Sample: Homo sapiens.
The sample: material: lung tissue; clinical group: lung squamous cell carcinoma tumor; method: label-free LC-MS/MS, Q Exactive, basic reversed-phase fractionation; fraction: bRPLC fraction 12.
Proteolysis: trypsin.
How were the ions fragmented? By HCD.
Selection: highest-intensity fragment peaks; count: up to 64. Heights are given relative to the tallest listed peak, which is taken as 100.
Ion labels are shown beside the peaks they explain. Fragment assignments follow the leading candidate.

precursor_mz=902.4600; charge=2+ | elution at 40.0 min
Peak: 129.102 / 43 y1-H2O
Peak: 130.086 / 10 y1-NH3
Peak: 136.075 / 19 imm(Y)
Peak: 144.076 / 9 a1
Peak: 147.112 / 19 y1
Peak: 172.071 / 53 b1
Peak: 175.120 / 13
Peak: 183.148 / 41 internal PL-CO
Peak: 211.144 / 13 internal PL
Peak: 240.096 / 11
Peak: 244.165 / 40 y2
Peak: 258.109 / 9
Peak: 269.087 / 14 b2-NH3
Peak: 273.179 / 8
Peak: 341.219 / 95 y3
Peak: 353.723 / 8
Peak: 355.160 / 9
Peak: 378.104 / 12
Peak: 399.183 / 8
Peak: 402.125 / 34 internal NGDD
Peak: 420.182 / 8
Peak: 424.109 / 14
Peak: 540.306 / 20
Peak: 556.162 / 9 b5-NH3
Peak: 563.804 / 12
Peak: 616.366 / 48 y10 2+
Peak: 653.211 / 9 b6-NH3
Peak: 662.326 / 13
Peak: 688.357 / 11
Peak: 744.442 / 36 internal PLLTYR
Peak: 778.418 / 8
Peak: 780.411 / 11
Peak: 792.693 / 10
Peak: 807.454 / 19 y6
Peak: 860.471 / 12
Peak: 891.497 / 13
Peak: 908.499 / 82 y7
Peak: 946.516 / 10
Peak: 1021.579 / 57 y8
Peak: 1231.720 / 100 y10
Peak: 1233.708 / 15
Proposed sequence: [+43.0058]-QNGDDPLLTYRFPPK
Posterior probability: 0.90
Other candidates: none found
Modifications: carbamylation on the N-terminus
Precursor error: +5.7 ppm
Matched intensity: 76%
Bond coverage: 8 of 14
Source protein: Prelamin-A/C (LMNA, P02545)
Position in protein: 472-486
Stretches of unproven order: N2-D5, P6-L7, Y10-F12